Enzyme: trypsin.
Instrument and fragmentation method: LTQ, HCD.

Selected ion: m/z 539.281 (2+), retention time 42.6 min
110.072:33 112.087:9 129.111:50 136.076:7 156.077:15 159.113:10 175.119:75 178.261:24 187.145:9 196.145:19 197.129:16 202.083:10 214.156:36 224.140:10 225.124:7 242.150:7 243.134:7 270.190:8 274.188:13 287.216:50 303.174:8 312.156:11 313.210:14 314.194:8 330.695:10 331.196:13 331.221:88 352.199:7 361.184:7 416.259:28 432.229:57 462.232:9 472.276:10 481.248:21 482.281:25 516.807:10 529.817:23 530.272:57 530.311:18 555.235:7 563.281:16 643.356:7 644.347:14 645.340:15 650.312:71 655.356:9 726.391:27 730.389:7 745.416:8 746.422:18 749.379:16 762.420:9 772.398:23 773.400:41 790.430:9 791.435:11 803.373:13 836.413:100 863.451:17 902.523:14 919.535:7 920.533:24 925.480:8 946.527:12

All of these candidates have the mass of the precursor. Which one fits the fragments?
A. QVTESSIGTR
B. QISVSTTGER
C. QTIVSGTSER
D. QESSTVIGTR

B

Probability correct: 0.99
Explained peaks:
imm. R-NH3 112.087
y1+ 175.119
a2+ 214.156
b2-H2O+ 224.140
b2-NH3+ 225.124
b2+ 242.150
b3-NH3+ 312.156
y3+ 361.184
y4+ 462.232
p-H2O++ 530.272
y5+ 563.281
y6+ 650.312
y7+ 749.379
y8+ 836.413